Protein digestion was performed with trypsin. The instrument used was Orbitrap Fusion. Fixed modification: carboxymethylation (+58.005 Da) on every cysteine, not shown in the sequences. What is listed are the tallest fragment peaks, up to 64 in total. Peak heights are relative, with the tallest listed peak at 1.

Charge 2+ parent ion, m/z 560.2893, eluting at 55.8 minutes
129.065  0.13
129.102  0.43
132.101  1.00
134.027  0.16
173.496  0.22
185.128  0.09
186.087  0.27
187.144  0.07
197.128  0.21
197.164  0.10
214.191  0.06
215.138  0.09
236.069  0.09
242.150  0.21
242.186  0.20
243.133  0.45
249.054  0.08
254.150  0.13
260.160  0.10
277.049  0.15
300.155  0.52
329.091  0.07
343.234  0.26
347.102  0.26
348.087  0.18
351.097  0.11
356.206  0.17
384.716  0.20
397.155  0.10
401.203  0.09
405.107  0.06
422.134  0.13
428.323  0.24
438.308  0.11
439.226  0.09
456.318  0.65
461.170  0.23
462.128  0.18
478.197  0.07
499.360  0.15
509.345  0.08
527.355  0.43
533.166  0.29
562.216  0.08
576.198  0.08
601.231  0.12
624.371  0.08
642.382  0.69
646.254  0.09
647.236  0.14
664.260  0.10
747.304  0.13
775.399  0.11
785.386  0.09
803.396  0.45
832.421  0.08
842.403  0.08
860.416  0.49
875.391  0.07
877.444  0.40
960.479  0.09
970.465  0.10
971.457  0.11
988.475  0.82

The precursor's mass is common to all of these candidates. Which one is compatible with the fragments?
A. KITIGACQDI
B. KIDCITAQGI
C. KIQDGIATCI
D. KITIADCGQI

D (KITIADCGQI). The matched b and y ions number 6 for A, 4 for B, 3 for C and 12 for D.

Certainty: 99%
Peaks accounted for:
y1 132.101
y2 260.160
y4 478.197
y6 664.260
b2 242.186
b3 343.234
b4 456.318
b5 527.355
b6 642.382
b7 803.396
b8 860.416
b9 988.475
y2-H2O 242.150
y2-NH3 243.133
y3-NH3 300.155
y4-NH3 461.170
y5-NH3 576.198
y6-H2O 646.254
y6-NH3 647.236
b4-H2O 438.308
b5-H2O 509.345
b6-H2O 624.371
b7-H2O 785.386
b8-H2O 842.403
b9-H2O 970.465
b9-NH3 971.457
a2 214.191
a4 428.323
a5 499.360
a7 775.399
a8 832.421
a9 960.479
int IA 185.128
int GQ 186.087
int IT-CO 187.144
int IT-H2O 197.128
int IT 215.138
int DC-CO 249.054
int DC 277.049
int CGQ 347.102
int ADC 348.087
int TIAD 401.203
int ADCG 405.107
int DCGQ 462.128